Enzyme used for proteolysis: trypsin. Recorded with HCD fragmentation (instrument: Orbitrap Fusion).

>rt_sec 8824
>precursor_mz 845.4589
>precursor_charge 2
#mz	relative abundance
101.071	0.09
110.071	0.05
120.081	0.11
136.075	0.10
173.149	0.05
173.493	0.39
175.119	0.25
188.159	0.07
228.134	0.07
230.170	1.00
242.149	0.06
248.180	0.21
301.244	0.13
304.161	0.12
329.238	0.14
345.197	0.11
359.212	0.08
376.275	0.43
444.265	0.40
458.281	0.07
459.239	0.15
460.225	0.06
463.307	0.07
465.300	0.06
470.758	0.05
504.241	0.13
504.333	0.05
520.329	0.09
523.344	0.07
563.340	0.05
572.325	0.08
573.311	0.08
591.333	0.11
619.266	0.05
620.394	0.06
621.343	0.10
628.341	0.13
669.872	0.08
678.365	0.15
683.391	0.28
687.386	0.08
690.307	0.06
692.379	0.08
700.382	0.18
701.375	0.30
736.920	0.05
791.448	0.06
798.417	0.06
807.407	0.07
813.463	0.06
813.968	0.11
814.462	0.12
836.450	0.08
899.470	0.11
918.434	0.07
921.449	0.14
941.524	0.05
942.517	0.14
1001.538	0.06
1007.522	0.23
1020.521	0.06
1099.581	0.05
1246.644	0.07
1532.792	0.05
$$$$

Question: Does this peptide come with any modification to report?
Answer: Yes, a TMT 6/10/11-plex tag on the N-terminus and a TMT 6/10/11-plex tag on K11.

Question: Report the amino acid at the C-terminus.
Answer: Lysine, K.

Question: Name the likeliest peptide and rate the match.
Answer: [+229.1629]-VDFSLTDYGSK[+229.1629] (prob. 0.99)

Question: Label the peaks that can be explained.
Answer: 376.275 y1+, 463.307 y2+, 520.329 y3+, 683.391 y4+, 798.417 y5+, 899.470 y6+, 1099.581 y8+, 1246.644 y9+, 329.238 b1+, 444.265 b2+, 591.333 b3+, 678.365 b4+, 791.448 b5+, 1007.522 b7+, 301.244 a1+, 563.340 a3+, 836.450 p-H2O++, 120.081 imm(F), 136.075 imm(Y), 230.170 tag ion

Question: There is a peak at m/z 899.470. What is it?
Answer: m/z 899.470 corresponds to y6+, i.e. the last 6 residues (TDYGSK), charge 1+.

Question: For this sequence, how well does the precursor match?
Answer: The calculated m/z is 845.4586, so the error is +0.3 ppm.